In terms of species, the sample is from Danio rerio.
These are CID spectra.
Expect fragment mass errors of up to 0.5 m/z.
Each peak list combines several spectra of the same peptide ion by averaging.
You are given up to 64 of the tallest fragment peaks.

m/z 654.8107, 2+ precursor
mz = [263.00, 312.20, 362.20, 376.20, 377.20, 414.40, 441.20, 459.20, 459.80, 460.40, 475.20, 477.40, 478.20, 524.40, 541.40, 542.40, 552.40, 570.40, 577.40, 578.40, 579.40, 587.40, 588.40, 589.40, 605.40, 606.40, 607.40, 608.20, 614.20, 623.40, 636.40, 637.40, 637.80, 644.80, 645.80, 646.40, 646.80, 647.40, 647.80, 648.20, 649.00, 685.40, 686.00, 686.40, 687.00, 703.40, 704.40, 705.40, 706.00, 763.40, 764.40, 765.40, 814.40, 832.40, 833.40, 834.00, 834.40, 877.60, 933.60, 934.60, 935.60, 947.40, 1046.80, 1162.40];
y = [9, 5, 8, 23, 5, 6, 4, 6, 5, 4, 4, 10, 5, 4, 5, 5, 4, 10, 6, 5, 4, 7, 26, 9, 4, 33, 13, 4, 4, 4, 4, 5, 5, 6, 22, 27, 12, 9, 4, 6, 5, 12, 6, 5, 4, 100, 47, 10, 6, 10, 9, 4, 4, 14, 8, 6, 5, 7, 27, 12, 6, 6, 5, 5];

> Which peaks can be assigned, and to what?
y3 362.20; y5 606.40; y6 703.40; y7 832.40; y8 933.60; b2 263.00; b3 376.20; b4 477.40; b8 947.40; y7-H2O 814.40; b4-H2O 459.20; y5-H2O or b5-H2O 588.40; b6-H2O or y6-H2O 685.40; precursor-H2O++ 645.80; b3 iso1 377.20; y5 iso1 607.40; y6 iso1 704.40; y7 iso1 833.40; y8 iso1 934.60

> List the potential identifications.
M[+15.9949]DLTEPPFSQK, 0.99

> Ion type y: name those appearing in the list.
y3, y5, y6, y7 and y8.

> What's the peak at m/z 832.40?
At m/z 832.40 the ion is y7, which denotes the last 7 residues (EPPFSQK), charge 1+.

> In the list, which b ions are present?
b2, b3, b4 and b8.